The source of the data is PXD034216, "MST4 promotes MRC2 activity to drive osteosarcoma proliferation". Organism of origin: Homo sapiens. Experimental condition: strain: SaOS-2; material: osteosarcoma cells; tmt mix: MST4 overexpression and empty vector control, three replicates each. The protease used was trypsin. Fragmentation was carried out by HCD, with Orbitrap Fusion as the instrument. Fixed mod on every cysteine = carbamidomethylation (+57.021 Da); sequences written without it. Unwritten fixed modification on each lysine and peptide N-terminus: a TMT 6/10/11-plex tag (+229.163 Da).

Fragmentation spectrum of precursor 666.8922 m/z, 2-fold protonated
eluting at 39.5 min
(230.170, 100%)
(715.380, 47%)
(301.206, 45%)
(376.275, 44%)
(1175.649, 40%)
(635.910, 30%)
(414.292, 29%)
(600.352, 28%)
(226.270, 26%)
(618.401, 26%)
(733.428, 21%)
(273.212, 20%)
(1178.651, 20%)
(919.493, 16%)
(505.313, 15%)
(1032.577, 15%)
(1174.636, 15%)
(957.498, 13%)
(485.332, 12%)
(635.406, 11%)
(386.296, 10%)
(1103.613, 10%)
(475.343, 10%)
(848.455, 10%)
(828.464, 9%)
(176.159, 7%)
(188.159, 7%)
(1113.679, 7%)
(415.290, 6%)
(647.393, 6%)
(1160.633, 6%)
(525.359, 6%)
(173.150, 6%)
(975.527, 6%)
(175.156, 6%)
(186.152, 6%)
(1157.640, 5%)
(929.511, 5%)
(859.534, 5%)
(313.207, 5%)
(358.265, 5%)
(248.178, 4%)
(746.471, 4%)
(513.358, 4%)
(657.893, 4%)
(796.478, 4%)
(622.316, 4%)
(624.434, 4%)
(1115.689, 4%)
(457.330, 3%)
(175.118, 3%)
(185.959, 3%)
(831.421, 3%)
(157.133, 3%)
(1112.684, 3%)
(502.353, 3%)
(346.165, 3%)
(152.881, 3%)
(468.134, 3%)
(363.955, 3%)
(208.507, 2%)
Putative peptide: ALADDLEK (99%)
Formula: C53[13C]8H103N11[15N]2O19
Monoisotopic mass: 1331.7702 Da
Precursor mass error: -0.3 ppm
Share of listed intensity explained: 61%
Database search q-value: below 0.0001
Measured neutral mass: 1331.770 Da
Residues the ladder does not order: none
Peak assignments: 230.170: intact tag | 273.212: a1 | 301.206: b1 | 358.265: y1-H2O | 376.275: y1 | 386.296: a2 | 414.292: b2 | 457.330: a3 | 485.332: b3 | 505.313: y2 | 600.352: b4 | 618.401: y3 | 715.380: b5 | 733.428: y4 | 828.464: b6 | 831.421: y5-NH3 | 848.455: y5 | 919.493: y6 | 929.511: a7 | 957.498: b7 | 1032.577: y7